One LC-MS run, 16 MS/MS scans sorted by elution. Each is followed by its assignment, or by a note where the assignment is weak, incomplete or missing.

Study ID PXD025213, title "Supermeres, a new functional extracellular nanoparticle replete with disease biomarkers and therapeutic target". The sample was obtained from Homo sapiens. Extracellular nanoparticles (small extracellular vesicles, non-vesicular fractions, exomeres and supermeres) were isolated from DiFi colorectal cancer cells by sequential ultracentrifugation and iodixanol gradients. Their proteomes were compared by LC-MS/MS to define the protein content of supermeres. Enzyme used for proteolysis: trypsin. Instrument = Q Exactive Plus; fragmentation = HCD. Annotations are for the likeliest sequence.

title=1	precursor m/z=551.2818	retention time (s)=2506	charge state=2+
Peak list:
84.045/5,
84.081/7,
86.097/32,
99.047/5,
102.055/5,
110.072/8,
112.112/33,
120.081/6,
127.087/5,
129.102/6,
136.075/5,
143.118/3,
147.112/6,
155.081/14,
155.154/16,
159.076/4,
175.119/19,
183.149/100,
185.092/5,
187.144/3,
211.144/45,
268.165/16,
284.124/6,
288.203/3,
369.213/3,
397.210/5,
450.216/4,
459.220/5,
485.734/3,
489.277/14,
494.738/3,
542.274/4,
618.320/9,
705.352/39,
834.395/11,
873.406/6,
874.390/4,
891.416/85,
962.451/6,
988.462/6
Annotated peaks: 183.149 is a2 | 891.416 is y8 | 211.144 is b2 | 705.352 is y6 | 112.112 is a1 | 86.097 is Imm-L/I | 175.119 is y1 | 268.165 is b3 | 489.277 is y4 | 834.395 is y7 | 618.320 is y5 | 873.406 is y8-H2O | 962.451 is y9 | 397.210 is b4 | 102.055 is Imm-E | 84.045 is Imm-E-H2O | 542.274 is prec-H2O 2+ | 874.390 is y8-NH3 | 288.203 is y2 | 369.213 is a4
Rank 1: [+26.0157]-LAGESESNLR
How sure: 0.55
Competing matches: n/a

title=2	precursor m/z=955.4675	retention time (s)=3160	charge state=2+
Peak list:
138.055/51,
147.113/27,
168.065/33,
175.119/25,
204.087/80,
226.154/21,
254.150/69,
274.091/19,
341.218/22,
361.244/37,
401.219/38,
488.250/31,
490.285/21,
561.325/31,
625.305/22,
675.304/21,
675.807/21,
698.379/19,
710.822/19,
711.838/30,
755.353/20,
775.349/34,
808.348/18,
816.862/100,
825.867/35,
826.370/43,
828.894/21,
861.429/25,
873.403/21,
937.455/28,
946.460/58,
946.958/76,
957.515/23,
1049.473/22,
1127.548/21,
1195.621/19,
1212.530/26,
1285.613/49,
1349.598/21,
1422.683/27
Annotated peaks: 816.862 is b14-H2O 2+ | 946.958 is prec-NH3 2+ | 254.150 is b2 | 946.460 is prec-H2O 2+ | 1285.613 is y11 | 826.370 is b14 2+ isotope | 401.219 is b3 | 361.244 is y3 | 825.867 is b14 2+ | 775.349 is b13 2+ | 561.325 is y5 | 488.250 is b4 | 711.838 is y12 2+ | 1422.683 is y12 | 147.113 is y1 | 1212.530 is b10 | 1049.473 is b9 | 625.305 is b5 | 1349.598 is b11 | 1127.548 is y9 | 490.285 is y4 | 873.403 is b15-H2O 2+ | 675.807 is b11 2+ isotope | 675.304 is b11 2+ | 828.894 is y14 2+ | 226.154 is a2 | 755.353 is y13 2+ | 698.379 is y6 | 710.822 is b12 2+
Rank 1: [+26.0157]-LNFSHGTHEYHAETIK
How sure: 0.85
Competing matches: n/a

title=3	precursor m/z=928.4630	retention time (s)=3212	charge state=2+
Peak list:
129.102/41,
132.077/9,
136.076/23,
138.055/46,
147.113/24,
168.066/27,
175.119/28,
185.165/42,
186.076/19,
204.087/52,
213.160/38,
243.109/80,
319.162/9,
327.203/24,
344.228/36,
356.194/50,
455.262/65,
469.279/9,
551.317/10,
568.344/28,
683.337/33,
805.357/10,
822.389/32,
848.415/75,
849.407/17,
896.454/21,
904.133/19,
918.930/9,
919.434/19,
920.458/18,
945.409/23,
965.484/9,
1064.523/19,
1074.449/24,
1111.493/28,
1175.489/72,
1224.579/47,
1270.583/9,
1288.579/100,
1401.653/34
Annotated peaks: 1288.579 is y11 | 243.109 is int. NQ | 1175.489 is y10 | 455.262 is b4 | 356.194 is int. INQ | 1224.579 is y11-CH4SO | 185.165 is a2 | 129.102 is y1-H2O | 213.160 is b2 | 1401.653 is y12 | 683.337 is y6 | 822.389 is y14 2+ | 1111.493 is y10-CH4SO | 568.344 is b5 | 147.113 is y1 | 327.203 is b3 | 1074.449 is y9 | 945.409 is y8 | 551.317 is b5-NH3 | 469.279 is int. INQI | 1270.583 is y11-H2O
Rank 1: VINQILTEM[+15.9949]DGM[+31.9898]STKK
How sure: 0.85
Competing matches: n/a

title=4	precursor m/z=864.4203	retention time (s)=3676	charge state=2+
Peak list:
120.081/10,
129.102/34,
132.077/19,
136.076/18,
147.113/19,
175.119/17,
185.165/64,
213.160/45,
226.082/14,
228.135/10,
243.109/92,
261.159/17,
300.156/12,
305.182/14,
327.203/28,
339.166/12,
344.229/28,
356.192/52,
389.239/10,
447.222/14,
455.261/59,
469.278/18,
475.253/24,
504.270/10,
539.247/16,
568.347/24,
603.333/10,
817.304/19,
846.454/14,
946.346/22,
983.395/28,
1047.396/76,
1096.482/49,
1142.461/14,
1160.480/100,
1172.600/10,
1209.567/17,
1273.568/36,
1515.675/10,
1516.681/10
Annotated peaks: 1160.480 is y10 | 243.109 is int. NQ | 1047.396 is y9 | 185.165 is a2 | 455.261 is b4 | 356.192 is int. INQ | 1096.482 is y10-CH4SO | 213.160 is b2 | 1273.568 is y11 | 129.102 is y1-H2O | 327.203 is b3 | 983.395 is y9-CH4SO | 475.253 is y5-CH4SO | 568.347 is b5 | 946.346 is y8 | 147.113 is y1 | 817.304 is y7 | 469.278 is int. INQI | 1209.567 is y11-CH4SO | 539.247 is y5 | 1142.461 is y10-H2O | 1516.681 is y13 isotope | 1515.675 is y13 | 228.135 is int. IN
Rank 1: VINQILTEM[+31.9898]DGM[+15.9949]STK
How sure: 0.90
Competing matches: n/a

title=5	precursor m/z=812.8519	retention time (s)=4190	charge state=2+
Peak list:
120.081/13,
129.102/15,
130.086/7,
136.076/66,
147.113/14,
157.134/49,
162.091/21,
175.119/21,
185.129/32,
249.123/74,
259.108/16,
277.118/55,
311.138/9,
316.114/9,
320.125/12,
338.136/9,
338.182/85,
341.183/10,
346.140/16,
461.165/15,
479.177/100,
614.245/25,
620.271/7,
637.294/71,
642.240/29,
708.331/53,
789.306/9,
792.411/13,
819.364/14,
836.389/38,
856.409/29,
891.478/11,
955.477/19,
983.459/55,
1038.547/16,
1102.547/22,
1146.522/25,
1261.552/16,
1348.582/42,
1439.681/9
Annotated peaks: 479.177 is b4 | 338.182 is y2 | 249.123 is a2 | 637.294 is y5 | 136.076 is Imm-Y | 983.459 is y8 | 277.118 is b2 | 708.331 is y6 | 1348.582 is y11 | 836.389 is y7 | 642.240 is b5 | 614.245 is a5 | 1146.522 is y9 | 162.091 is a1 | 175.119 is y1 | 346.140 is b3-H2O | 1261.552 is y10 | 259.108 is b2-H2O | 461.165 is b4-H2O | 819.364 is y7-NH3 | 120.081 is Imm-F | 789.306 is b6 | 311.138 is int. YF | 620.271 is y5-NH3
Rank 1: [+26.0157]-YSSDYFQAPSDYR
How sure: 0.90
Competing matches: n/a

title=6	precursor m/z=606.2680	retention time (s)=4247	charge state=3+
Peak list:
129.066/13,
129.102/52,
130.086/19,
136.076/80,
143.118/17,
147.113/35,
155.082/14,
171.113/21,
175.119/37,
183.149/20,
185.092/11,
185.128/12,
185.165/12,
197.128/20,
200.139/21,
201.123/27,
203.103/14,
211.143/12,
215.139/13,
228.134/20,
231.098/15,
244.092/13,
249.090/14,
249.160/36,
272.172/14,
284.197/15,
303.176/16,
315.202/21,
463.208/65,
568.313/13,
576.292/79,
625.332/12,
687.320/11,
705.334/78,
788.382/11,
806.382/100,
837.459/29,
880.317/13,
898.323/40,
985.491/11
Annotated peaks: 806.382 is y6 | 576.292 is y4 | 705.334 is y5 | 463.208 is y3 | 898.323 is b9 | 175.119 is y1 | 197.128 is int. LT-H2O | 303.176 is y2 | 231.098 is int. TE | 249.090 is b2 | 203.103 is int. TE-CO | 880.317 is b9-H2O | 215.139 is int. LT | 244.092 is int. GAD | 129.066 is int. GA | 687.320 is y5-H2O | 185.092 is b2-CH4SO
Rank 1: M[+15.9949]TN[+0.9840]GFSGADLTEIC[+57.0215]QR
How sure: 0.85
Competing matches: n/a

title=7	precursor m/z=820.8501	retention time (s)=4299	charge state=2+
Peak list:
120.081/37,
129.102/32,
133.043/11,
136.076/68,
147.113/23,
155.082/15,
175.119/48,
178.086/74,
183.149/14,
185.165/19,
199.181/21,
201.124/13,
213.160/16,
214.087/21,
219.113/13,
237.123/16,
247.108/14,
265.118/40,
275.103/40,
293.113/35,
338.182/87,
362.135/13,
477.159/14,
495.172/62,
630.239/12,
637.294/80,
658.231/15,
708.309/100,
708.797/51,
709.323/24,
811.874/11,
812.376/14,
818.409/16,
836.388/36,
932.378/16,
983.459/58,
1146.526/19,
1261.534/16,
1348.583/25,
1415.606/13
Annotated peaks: 338.182 is y2 | 637.294 is y5 | 178.086 is a1 | 136.076 is Imm-Y | 495.172 is b4 | 983.459 is y8 | 175.119 is y1 | 265.118 is a2 | 275.103 is b2-H2O | 120.081 is Imm-F | 836.388 is y7 | 293.113 is b2 | 1348.583 is y11 | 1146.526 is y9 | 658.231 is b5 | 477.159 is b4-H2O | 362.135 is b3-H2O | 630.239 is a5
Rank 1: [+42.0106]-YSSDYFQAPSDYR
How sure: 0.90
Competing matches: n/a

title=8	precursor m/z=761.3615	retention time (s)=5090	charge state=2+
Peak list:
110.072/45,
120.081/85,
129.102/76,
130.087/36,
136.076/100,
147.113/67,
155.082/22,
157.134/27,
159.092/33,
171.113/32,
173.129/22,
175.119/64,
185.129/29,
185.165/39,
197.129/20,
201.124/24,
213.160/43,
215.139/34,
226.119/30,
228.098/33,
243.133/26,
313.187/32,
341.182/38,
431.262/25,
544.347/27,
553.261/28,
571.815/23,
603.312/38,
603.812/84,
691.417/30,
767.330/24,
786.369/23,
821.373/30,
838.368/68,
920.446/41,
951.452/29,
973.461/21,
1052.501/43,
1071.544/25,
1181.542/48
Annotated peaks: 120.081 is Imm-F | 838.368 is y7 | 175.119 is y1 | 1181.542 is y10 | 1052.501 is y9 | 341.182 is b4 | 228.098 is b3 | 313.187 is a4 | 951.452 is y8 | 553.261 is b6-H2O | 767.330 is y6
Rank 1: [+42.0106]-AGGIETIANEFSDR
How sure: 0.80
Competing matches: n/a

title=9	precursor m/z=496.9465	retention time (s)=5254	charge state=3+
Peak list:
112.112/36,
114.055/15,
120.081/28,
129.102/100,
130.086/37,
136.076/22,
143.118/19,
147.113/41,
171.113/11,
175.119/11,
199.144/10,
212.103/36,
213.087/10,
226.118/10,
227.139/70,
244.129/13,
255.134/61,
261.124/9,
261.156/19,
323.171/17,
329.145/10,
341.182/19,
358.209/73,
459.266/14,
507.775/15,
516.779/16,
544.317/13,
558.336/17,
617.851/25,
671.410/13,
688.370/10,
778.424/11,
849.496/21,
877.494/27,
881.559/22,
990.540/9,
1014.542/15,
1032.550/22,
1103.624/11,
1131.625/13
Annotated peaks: 129.102 is y1-H2O | 358.209 is y3 | 227.139 is a2 | 255.134 is b2 | 147.113 is y1 | 130.086 is y1-NH3 | 112.112 is a1 | 212.103 is int. PN | 120.081 is Imm-F | 617.851 is y10 2+ | 136.076 is Imm-Y | 1032.550 is b8 | 261.156 is y2 | 341.182 is y3-NH3 | 516.779 is b8 2+ | 507.775 is b8-H2O 2+ | 1014.542 is b8-H2O | 244.129 is y2-NH3 | 1131.625 is b9 | 544.317 is y9 2+ | 1103.624 is a9 | 261.124 is int. PY
Rank 1: [+26.0157]-LDFLRPYTVPNK
How sure: 0.55
Competing matches: n/a

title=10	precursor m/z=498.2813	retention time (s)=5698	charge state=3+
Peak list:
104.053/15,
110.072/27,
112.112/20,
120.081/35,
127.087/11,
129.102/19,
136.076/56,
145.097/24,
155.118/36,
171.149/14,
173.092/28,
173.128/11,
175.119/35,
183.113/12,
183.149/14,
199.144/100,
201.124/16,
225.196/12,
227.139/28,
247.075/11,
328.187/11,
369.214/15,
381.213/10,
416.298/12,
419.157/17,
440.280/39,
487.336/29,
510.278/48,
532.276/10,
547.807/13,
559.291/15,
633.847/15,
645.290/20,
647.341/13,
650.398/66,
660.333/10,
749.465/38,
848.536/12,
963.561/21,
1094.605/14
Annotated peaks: 199.144 is a2 | 650.398 is y5 | 136.076 is Imm-Y | 749.465 is y6 | 175.119 is y1 | 487.336 is y4 | 227.139 is b2 | 173.092 is int. TA | 145.097 is int. TA-CO | 963.561 is y8 | 645.290 is b6 | 419.157 is int. TAMD | 201.124 is int. VT | 633.847 is y11 2+ | 104.053 is Imm-M | 1094.605 is y9 | 547.807 is y9 2+ | 848.536 is y7 | 416.298 is y3 | 183.113 is int. VT-H2O | 173.128 is int. VT-CO | 247.075 is int. MD | 328.187 is b3 | 381.213 is b4-H2O
Rank 1: [+26.0157]-TVTAMDVVYALKR
How sure: 0.80
Competing matches: n/a

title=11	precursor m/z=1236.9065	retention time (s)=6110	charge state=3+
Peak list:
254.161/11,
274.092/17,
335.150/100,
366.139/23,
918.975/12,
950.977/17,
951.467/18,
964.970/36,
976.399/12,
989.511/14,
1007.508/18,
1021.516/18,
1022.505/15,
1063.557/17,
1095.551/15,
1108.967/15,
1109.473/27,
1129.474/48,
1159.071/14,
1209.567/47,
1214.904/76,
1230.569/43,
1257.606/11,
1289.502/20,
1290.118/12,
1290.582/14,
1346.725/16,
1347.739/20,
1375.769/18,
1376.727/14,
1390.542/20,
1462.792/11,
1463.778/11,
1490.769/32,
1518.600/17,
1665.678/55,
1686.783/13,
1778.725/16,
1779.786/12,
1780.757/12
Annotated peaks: 335.150 is y2 | 1214.904 is prec-CH4SO 3+ | 1665.678 is y13 | 1129.474 is y9 | 1230.569 is prec-NH3 3+ | 964.970 is b18 2+ | 1490.769 is b14 | 1109.473 is y18 2+ isotope | 1289.502 is y10 | 1390.542 is y11 | 1021.516 is b19 2+ | 1518.600 is y12 | 1108.967 is y18 2+ | 1159.071 is b21 2+ | 1686.783 is b30 2+ | 254.161 is b2
Rank 1: RPYGVGLLIAGYDDM[+15.9949]GPHIFQTC[+57.0215]PSANYFDC[+57.0215]R isolated at M+2
How sure: 0.90
Competing matches: n/a

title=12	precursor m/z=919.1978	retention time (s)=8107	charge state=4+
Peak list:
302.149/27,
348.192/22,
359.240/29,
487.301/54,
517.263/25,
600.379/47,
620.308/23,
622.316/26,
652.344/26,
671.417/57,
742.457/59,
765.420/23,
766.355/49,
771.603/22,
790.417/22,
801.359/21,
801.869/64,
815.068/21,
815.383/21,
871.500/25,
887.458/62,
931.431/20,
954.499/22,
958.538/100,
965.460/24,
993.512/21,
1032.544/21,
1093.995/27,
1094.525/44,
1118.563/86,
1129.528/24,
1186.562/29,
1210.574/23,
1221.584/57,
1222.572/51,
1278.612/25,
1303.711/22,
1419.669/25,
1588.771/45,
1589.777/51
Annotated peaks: 958.538 is y9 | 1118.563 is y10 | 742.457 is y7 | 671.417 is y6 | 1221.584 is b24 2+ | 487.301 is y4 | 600.379 is y5 | 359.240 is y3 | 1093.995 is b21 2+ | 871.500 is y8
Rank 1: LADDVDLEQVANETHGHVGADLAALC[+57.0215]SEAALQAIR isolated at M+1
How sure: 0.50
Competing matches: LADDVDLEQVAN[+0.9840]ETHGHVGADLAALC[+57.0215]SEAALQAIR (0.25); LADDVDLEQ[+0.9840]VANETHGHVGADLAALC[+57.0215]SEAALQAIR (0.05)

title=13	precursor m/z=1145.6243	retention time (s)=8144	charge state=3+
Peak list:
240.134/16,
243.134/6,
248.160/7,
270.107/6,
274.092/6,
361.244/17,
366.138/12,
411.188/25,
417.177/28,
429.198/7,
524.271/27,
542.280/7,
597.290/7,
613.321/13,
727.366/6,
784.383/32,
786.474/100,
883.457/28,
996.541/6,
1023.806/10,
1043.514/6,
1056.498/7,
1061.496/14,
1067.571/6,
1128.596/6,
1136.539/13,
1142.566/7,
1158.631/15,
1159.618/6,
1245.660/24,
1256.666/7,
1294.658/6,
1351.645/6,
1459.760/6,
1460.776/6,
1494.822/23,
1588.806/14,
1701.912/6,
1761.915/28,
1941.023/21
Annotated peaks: 786.474 is y7 | 784.383 is b8 | 883.457 is b9 | 524.271 is b5-H2O | 411.188 is b4-H2O | 1245.660 is y12 | 1494.822 is b15 | 1941.023 is y19 | 361.244 is y3 | 240.134 is int. PAA | 1158.631 is y11 | 1588.806 is y15 | 613.321 is b6 | 597.290 is int. PAAIED | 248.160 is y2 | 542.280 is b5 | 429.198 is b4 | 1701.912 is y16 | 727.366 is b7 | 1067.571 is b11 | 243.134 is int. IE | 996.541 is b10 | 1460.776 is y14 isotope | 1459.760 is y14
Rank 1: [+26.0157]-EATTLANGVLASLNLPAAIEDVSGDTVPQSILTK
How sure: 0.85
Competing matches: n/a

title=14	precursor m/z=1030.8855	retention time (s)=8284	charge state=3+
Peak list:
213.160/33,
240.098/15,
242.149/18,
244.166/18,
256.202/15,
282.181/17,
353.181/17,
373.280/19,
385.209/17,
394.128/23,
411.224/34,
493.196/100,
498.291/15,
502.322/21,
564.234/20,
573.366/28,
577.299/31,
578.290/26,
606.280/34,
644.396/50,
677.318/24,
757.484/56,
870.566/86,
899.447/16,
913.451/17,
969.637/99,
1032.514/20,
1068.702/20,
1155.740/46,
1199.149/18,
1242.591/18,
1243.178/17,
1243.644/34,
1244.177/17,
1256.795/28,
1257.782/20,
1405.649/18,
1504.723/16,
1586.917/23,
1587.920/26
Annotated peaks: 493.196 is b4 | 969.637 is y9 | 870.566 is y8 | 757.484 is y7 | 644.396 is y6 | 1155.740 is y11 | 606.280 is b5 | 213.160 is b2 | 573.366 is y5 | 1256.795 is y12 | 578.290 is a5 | 1587.920 is y16 isotope | 677.318 is b6 | 394.128 is int. LC[+47.9847]E | 1586.917 is y16 | 502.322 is y4 | 1068.702 is y10 | 373.280 is y3 | 1405.649 is b12 | 242.149 is int. LQ | 1199.149 is y23-NH3 2+ | 1243.178 is y24 2+ | 385.209 is int. IAAE | 1504.723 is b13
Rank 1: VLC[+47.9847]ELADLQDKEVGDGTTSVVIIAAELLK
How sure: 0.85
Competing matches: n/a

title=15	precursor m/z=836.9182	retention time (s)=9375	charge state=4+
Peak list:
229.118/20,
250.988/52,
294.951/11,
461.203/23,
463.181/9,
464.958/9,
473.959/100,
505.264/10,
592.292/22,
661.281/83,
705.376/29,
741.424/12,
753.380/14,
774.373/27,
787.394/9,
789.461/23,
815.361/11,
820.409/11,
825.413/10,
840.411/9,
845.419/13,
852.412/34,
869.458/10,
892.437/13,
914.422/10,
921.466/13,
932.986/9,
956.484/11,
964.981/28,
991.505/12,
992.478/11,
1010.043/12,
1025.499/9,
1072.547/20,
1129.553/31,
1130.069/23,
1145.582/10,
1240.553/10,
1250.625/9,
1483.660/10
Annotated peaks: 661.281 is b6 | 1129.553 is y19 2+ | 964.981 is y16 2+ | 774.373 is b7 | 789.461 is y6 | 461.203 is b4 | 753.380 is y19 3+ | 845.419 is b8 | 921.466 is y15 2+ | 956.484 is y16-NH3 2+ | 1250.625 is y21 2+ | 463.181 is int. AFDE | 932.986 is y16-CH4SO 2+ | 787.394 is y27 4+
Rank 1: [+26.0157]-TAFDEAIAELDTLSEESYKDSTLIM[+15.9949]QLLR
How sure: 0.40
Competing matches: n/a

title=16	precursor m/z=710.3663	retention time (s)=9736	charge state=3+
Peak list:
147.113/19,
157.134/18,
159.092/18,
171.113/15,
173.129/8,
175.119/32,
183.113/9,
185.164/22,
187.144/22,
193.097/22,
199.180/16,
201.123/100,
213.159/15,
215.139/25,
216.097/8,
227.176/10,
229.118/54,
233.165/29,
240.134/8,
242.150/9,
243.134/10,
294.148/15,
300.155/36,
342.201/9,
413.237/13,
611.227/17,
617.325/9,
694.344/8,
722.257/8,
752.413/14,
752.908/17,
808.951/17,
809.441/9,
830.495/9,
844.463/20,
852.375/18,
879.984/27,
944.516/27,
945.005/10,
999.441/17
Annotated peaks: 201.123 is a2 | 229.118 is b2 | 300.155 is b3 | 147.113 is y1 | 852.375 is y7 | 999.441 is y8 | 611.227 is y5 | 413.237 is b4 | 342.201 is int. LLD | 722.257 is y6-NH3
Rank 1: DIALLDLINFFIQC[+57.0215]SGC[+57.0215]K isolated at M+2
How sure: 0.85
Competing matches: n/a